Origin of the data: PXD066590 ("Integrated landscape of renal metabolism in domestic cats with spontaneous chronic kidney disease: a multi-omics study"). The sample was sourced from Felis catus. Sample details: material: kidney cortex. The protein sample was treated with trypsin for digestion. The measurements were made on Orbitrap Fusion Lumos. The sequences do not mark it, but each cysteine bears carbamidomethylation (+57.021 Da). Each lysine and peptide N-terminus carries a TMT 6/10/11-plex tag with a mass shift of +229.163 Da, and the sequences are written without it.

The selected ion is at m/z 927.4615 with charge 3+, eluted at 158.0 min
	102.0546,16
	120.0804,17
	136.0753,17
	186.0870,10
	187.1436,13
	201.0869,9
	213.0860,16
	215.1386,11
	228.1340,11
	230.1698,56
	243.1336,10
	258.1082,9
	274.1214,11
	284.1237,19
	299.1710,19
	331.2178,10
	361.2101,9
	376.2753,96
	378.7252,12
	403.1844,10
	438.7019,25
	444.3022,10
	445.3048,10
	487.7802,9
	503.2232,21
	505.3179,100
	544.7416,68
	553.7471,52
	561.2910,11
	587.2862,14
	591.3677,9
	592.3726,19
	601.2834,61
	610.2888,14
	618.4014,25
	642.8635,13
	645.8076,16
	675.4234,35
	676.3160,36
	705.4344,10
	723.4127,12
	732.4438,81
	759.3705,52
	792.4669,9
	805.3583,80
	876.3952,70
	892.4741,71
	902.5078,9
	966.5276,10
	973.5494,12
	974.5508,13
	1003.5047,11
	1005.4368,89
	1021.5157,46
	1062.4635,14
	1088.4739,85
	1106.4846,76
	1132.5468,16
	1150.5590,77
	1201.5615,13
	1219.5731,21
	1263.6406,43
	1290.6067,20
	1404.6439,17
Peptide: MAEDEAETIANLIEECGGLEK
Confidence: confident
Other contenders: none
PTMs: only the fixed ones | Elemental formula: C111[13C]8H196N26[15N]2O43S2 | Matched intensity: 68% | Backbone bonds with an ion: 19 of 20 | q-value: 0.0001 | Observed mass: 2779.363 Da | Stretches of unproven order: A2-E3
Assignments:
ion	m/z
E immonium	102.0546
internal AN	186.0870
internal TI-CO	187.1436
internal AE	201.0869
internal TI	215.1386
internal NL	228.1340
tag ion	230.1698
internal IE	243.1336
internal IAN	299.1710
b1	361.2101
y1	376.2753
y2	505.3179
b3	561.2910
y3	618.4014
y4	675.4234
b4	676.3160
y5	732.4438
b5	805.3583
b6	876.3952
y6	892.4741
y7-H2O	1003.5047
b7	1005.4368
y7	1021.5157
b8-H2O	1088.4739
b8	1106.4846
y8-H2O	1132.5468
y8	1150.5590
b9-H2O	1201.5615
b9	1219.5731
y9	1263.6406
b10	1290.6067
b11	1404.6439